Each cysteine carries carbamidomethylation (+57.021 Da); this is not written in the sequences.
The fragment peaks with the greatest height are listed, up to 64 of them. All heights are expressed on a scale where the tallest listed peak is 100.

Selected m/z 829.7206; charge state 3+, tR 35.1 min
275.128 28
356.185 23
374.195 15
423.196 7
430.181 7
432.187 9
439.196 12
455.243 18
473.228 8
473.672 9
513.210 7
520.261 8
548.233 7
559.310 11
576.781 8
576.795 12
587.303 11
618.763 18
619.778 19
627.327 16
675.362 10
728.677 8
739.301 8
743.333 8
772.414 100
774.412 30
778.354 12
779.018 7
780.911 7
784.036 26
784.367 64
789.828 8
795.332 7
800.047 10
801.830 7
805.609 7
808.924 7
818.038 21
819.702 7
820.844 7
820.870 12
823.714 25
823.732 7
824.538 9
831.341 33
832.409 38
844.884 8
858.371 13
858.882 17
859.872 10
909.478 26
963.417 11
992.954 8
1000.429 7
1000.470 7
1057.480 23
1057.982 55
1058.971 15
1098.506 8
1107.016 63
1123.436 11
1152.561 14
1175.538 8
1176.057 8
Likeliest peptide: HHVNVCESCLVNEHPQCIVR, secure
Molecular formula: C102H163N35O32S3; Calculated mass: 2486.1366 Da; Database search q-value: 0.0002
Fragment matches: 275.128 (b_2+); 356.185 (b_3-H2O+); 374.195 (b_3+); 430.181 (b_7-NH3++); 455.243 (y_7++); 559.310 (a_5+); 576.781 (y_9++); 587.303 (b_5+); 618.763 (b_10++); 675.362 (y_5+); 772.414 (y_6+); 784.036 (y_19+++); 784.367 (y_19+++ M+1); 789.828 (b_13++); 823.714 (prec-H2O+++); 858.371 (b_14++); 909.478 (y_7+); 963.417 (b_8+); 1000.470 (y_16++); 1057.480 (y_17++); 1057.982 (y_17++ M+1); 1098.506 (y_18-NH3++); 1107.016 (y_18++); 1123.436 (b_9+); 1152.561 (y_9+); 1175.538 (y_19++)

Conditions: This sample is of Adineta vaga origin. Sample conditions: material: whole animal soluble protein extract. The digestion used trypsin. Spectra from timsTOF Pro.